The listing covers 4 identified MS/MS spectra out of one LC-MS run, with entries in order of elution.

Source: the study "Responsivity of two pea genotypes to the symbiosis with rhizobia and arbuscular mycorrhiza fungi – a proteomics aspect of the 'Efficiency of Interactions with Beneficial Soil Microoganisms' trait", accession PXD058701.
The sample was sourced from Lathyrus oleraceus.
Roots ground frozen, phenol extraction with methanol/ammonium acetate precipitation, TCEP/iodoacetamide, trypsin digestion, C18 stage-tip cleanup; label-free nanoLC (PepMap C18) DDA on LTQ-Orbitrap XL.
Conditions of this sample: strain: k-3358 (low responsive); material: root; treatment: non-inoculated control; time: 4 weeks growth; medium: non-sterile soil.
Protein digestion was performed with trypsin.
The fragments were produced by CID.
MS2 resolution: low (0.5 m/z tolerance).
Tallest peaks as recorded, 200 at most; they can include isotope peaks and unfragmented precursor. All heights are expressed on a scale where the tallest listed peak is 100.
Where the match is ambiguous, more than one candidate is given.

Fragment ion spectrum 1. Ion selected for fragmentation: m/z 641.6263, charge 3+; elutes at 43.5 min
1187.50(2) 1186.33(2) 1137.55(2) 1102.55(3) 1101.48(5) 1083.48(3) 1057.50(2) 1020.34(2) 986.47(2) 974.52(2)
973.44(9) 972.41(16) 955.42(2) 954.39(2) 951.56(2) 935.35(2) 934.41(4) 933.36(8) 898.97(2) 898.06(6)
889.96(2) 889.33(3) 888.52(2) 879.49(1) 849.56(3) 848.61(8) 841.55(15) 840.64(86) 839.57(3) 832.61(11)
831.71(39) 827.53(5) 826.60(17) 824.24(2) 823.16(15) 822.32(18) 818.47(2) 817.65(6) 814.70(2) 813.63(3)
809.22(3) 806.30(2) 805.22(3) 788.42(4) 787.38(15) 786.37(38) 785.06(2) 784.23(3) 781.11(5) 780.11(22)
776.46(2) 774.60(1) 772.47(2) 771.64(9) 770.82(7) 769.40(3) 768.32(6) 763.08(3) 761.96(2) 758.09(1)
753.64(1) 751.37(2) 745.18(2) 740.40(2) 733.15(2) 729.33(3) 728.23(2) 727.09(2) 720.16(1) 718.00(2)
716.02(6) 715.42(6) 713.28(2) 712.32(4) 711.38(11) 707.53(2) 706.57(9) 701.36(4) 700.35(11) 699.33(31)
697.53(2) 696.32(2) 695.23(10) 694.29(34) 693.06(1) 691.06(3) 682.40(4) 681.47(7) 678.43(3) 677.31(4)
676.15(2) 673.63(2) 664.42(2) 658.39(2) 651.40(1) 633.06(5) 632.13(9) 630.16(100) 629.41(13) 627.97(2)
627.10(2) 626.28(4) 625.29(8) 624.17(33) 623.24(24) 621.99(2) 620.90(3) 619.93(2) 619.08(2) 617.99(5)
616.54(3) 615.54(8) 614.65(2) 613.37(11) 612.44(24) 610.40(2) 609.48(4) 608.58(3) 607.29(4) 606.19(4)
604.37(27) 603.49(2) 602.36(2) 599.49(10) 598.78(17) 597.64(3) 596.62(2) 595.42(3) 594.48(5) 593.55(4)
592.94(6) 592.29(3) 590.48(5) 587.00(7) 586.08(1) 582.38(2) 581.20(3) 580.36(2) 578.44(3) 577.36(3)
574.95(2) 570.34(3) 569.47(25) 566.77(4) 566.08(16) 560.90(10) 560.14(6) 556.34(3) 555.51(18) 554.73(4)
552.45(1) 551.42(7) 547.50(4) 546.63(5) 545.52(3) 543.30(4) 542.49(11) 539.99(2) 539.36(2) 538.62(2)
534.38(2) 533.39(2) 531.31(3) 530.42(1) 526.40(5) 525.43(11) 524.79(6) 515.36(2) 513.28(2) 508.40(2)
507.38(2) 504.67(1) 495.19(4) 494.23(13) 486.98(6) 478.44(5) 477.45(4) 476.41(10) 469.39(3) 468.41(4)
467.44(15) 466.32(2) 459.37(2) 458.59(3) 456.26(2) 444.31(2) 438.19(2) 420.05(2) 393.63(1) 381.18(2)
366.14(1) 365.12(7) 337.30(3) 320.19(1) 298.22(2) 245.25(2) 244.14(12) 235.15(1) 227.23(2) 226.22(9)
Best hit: (+42.01)-ANHEEAKEWSSSGSHPK - 99%
What each peak is:
m/z 244.14: y(2)
m/z 365.12: b(3)
m/z 366.14: b(3) M+1
m/z 476.41: b(8)++
m/z 494.23: b(4)
m/z 495.19: b(4) M+1
m/z 566.08: y(15)+++
m/z 569.47: b(9)++
m/z 612.44: y(6)
m/z 613.37: y(6) M+1
m/z 623.24: b(5)
m/z 694.29: b(6)
m/z 695.23: b(6) M+1
m/z 699.33: y(7)
m/z 700.35: y(7) M+1
m/z 706.57: y(13)-H2O++
m/z 780.11: y(14)++
m/z 786.37: y(8)
m/z 787.38: y(8) M+1
m/z 822.32: b(7)
m/z 840.64: b(15)++
m/z 972.41: y(9)
m/z 973.44: y(9) M+1
m/z 1101.48: y(10)
m/z 1102.55: y(10) M+1

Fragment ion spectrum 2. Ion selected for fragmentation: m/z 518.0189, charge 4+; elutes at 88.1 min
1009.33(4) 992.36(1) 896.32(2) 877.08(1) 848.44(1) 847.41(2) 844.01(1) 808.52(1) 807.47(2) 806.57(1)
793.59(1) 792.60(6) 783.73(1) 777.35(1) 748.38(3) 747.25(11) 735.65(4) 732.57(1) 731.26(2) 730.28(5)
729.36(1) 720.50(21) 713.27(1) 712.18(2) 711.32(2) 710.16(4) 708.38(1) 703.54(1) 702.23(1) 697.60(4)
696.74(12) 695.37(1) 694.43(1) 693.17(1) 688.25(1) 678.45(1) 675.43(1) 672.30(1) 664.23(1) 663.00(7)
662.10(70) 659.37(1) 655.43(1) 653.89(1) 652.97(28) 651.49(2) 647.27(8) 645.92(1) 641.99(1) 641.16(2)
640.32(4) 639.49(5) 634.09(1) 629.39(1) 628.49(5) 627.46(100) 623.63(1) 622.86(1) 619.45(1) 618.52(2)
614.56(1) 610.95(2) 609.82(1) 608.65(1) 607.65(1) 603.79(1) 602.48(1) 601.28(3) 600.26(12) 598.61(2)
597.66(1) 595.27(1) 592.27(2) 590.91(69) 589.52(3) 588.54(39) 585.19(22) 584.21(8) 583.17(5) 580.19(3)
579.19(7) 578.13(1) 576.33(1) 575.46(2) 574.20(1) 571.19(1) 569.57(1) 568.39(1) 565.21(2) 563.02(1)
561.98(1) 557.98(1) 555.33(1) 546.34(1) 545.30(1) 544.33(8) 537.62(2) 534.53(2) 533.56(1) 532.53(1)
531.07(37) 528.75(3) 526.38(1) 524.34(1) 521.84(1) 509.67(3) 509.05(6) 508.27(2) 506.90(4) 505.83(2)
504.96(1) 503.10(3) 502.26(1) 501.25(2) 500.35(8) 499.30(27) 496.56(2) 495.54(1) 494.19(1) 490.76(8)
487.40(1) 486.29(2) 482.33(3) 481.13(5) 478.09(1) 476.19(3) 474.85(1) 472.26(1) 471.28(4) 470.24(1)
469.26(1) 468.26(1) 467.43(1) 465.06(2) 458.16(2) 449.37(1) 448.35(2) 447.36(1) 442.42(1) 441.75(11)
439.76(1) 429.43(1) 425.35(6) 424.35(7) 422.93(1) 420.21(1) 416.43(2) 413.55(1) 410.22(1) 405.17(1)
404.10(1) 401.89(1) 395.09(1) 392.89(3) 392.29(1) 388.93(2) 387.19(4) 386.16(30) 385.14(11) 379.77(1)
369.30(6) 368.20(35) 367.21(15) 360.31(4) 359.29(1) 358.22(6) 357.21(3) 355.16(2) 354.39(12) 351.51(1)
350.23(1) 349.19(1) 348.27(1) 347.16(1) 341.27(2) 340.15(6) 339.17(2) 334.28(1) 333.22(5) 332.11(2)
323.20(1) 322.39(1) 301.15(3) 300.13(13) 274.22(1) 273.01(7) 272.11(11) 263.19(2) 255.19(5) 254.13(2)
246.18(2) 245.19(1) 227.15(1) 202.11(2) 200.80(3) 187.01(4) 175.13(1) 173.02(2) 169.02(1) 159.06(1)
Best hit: LWGENFFDPATKKWTTK - 95%
What each peak is:
m/z 272.11: a(2)
m/z 300.13: b(2)
m/z 354.39: y(9)+++
m/z 357.21: b(3)
m/z 441.75: y(11)+++
m/z 490.76: y(12)+++
m/z 531.07: y(9)++
m/z 588.54: y(10)++
m/z 590.91: y(15)+++
m/z 600.26: b(5)
m/z 601.28: b(5) M+1
m/z 652.97: y(16)+++ or y(11)-H2O++
m/z 662.10: y(11)++
m/z 747.25: b(6)
m/z 748.38: b(6) M+1
m/z 792.60: y(13)++
m/z 1009.33: b(8)

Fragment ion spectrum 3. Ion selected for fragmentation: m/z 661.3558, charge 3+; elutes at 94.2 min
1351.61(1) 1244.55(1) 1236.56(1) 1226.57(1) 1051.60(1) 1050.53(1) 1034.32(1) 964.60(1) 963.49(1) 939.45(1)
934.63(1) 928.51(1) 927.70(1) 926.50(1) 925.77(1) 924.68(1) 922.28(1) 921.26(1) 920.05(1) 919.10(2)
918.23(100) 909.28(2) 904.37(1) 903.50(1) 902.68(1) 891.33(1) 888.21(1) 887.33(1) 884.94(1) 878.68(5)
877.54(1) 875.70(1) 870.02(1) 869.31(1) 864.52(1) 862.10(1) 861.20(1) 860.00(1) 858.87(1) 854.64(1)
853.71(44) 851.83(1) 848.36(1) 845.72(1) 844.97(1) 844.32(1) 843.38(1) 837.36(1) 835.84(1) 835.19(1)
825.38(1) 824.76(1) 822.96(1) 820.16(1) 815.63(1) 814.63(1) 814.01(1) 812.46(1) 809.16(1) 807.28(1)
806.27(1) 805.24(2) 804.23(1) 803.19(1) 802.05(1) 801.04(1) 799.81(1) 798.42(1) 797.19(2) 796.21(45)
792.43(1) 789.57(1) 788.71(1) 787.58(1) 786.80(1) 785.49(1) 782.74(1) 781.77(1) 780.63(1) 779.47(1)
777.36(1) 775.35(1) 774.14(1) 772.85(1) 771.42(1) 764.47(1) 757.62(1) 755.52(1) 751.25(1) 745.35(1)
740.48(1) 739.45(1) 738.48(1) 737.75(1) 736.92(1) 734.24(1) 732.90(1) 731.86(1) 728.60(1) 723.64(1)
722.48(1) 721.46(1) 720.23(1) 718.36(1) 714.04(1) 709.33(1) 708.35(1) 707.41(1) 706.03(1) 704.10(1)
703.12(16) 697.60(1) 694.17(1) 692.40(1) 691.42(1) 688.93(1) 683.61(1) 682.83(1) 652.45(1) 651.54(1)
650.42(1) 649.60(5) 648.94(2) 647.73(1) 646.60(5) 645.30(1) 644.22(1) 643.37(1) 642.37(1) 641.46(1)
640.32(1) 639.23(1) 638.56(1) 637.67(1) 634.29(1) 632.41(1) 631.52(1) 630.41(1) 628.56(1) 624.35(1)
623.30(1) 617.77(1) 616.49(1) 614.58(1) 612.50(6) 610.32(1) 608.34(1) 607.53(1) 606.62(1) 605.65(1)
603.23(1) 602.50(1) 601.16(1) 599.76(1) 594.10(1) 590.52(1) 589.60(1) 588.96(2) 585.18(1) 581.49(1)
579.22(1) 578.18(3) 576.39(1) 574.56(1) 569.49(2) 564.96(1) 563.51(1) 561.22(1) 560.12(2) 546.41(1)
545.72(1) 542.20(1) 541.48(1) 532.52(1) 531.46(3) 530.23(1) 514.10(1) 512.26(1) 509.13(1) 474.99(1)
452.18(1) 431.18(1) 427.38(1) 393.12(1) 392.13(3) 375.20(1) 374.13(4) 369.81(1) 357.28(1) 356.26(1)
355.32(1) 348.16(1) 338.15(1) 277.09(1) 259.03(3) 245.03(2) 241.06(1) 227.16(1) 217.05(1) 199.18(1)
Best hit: LIKGPTKPLLDDLWDEE - 99%
What each peak is:
m/z 259.03: y(2)-H2O
m/z 374.13: y(3)-H2O
m/z 375.20: y(3)-H2O M+1
m/z 392.13: y(3)
m/z 393.12: y(3) M+1
m/z 531.46: b(10)++
m/z 560.12: y(4)-H2O
m/z 561.22: y(4)-H2O M+1
m/z 569.49: b(15)+++
m/z 578.18: y(4)
m/z 579.22: y(4) M+1
m/z 612.50: b(16)+++
m/z 646.60: b(12)++
m/z 703.12: b(13)++
m/z 796.21: b(14)++
m/z 805.24: y(14)-H2O++
m/z 853.71: b(15)++
m/z 878.68: y(15)++
m/z 909.28: b(16)-H2O++
m/z 918.23: b(16)++

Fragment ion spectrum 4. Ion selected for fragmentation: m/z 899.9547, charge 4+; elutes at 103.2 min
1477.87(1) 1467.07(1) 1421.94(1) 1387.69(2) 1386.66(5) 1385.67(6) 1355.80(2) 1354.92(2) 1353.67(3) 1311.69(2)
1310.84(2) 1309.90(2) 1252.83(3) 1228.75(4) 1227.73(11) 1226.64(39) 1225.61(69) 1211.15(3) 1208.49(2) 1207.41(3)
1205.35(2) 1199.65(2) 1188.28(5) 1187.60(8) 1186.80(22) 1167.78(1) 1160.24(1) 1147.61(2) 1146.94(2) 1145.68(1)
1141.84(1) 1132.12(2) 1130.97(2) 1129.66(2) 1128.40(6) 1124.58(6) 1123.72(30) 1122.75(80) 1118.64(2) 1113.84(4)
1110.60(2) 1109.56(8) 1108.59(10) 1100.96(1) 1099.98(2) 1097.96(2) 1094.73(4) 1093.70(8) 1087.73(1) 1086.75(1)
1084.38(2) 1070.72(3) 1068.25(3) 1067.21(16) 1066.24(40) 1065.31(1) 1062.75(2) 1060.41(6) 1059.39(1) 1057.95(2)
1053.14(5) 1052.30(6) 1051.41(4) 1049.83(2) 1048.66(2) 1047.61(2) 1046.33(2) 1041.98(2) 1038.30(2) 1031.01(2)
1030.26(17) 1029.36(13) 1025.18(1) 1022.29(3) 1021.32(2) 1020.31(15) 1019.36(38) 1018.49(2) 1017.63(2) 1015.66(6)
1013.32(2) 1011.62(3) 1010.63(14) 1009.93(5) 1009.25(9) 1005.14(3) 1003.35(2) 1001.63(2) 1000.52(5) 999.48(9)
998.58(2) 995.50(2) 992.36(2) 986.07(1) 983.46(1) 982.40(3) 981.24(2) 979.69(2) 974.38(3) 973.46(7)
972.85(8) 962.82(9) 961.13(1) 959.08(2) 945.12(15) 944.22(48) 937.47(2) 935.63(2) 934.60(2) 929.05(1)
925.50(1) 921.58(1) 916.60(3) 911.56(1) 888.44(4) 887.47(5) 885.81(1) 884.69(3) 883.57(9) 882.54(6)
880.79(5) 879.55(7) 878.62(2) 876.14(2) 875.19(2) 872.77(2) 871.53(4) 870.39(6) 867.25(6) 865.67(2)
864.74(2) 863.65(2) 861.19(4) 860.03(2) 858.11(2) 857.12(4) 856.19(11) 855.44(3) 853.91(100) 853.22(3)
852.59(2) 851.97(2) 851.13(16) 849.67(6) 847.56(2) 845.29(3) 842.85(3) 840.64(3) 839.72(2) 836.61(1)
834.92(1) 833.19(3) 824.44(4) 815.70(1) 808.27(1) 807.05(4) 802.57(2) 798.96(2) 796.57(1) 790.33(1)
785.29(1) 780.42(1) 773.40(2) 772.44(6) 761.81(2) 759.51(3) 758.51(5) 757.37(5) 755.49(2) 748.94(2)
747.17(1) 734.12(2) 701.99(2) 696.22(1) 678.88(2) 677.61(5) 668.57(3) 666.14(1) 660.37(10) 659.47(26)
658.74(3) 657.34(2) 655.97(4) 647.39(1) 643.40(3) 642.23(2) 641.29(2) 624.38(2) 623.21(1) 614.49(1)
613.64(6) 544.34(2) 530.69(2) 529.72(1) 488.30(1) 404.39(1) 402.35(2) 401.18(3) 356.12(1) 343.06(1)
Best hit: ADGEREFMFYRNPSADMLLKPEELNLELIR - 99%
What each peak is:
m/z 643.40: y(5)
m/z 757.37: y(6)
m/z 851.13: b(14)++
m/z 856.19: y(14)++
m/z 944.22: b(16)++
m/z 999.48: y(8)
m/z 1000.52: y(8) M+1
m/z 1009.25: b(17)++
m/z 1066.24: b(18)++
m/z 1122.75: b(19)++
m/z 1186.80: b(20)++
m/z 1225.61: y(10)
m/z 1226.64: y(10) M+1